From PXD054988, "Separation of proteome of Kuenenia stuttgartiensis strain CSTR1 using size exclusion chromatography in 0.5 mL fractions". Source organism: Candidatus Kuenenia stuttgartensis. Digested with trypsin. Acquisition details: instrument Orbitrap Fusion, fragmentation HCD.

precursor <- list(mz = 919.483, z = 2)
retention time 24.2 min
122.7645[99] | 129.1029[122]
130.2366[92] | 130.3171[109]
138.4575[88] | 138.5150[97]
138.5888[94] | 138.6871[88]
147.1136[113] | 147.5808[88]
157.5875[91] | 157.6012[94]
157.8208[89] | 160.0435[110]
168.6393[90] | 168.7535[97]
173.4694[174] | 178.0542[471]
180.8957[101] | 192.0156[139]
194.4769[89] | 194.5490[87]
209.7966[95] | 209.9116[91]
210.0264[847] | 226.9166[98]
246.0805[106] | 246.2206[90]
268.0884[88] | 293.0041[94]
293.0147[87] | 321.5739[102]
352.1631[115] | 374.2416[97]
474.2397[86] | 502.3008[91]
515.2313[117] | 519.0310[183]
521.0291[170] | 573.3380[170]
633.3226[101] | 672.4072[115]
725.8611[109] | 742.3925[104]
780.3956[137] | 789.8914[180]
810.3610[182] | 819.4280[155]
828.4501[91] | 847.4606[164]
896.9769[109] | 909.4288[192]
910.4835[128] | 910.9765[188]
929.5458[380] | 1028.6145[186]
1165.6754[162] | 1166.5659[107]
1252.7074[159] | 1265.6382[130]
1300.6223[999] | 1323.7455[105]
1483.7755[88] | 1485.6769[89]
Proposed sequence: (cam)-SPLC(cam)ASHVGTVVANQIK
Assignment confidence: 80%
Precursor neutral mass: 1836.951 Da
Identified fragments: 147.1136 [y1]; 502.3008 [y4]; 573.3380 [y5]; 672.4072 [y6]; 929.5458 [y9]; 1028.6145 [y10]; 1165.6754 [y11]; 1252.7074 [y12]; 1323.7455 [y13]; 1483.7755 [y14]; 742.3925 [y14++]; 847.4606 [y16++]; 515.2313 [b4]; 810.3610 [b7]; 909.4288 [b8]; 1166.5659 [b11]; 1265.6382 [b12]; 633.3226 [b12++]; 725.8611 [b14++]; 789.8914 [b15++]; 129.1029 [y1-H2O]; 910.4835 [precursor-H2O++]; 910.9765 [precursor-NH3++]